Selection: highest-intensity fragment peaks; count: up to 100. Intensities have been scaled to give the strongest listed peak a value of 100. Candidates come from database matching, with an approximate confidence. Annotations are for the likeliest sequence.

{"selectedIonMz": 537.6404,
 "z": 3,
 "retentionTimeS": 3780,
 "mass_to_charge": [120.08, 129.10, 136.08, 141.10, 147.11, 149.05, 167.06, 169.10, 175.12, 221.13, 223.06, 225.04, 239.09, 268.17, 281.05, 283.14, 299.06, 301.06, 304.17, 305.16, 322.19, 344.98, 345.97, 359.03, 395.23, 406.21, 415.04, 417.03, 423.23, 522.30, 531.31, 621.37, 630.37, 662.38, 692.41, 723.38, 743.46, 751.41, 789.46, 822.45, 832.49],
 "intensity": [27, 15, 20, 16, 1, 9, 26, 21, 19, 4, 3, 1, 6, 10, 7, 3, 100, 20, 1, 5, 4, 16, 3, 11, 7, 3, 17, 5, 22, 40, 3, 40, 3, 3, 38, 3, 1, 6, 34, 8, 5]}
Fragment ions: 120.08 is immonium F, 136.08 is immonium Y, 141.10 is internal AP-28, 169.10 is internal AP, 175.12 is y1, 268.17 is b3-17, 304.17 is internal GVF, 305.16 is y2-17, 322.19 is y2, 395.23 is y7^2, 406.21 is y3-17, 423.23 is y3, 522.30 is y4, 621.37 is y5, 692.41 is y6, 751.41 is b7, 789.46 is y7, 822.45 is b8
Assignment: VKGVFYGAPAVVTFR - 0.98
Modifications: none; Formula: C78H119N19O18; Precursor error: +0.8 ppm

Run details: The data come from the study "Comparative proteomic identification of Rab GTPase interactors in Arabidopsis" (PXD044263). The sample originates from Arabidopsis thaliana. Sample details: strain: Col-0; material: roots; treatment: naphthyl acetic acid; dose: 5 µM; time: 3 days after treatment (17 days growth); medium: 0.3x Murashige and Skoog, 1% sucrose, liquid; extract: anti-GFP co-immunoprecipitation of crosslinked microsomes. Protein digestion was performed with trypsin. MS/MS acquired on Q Exactive.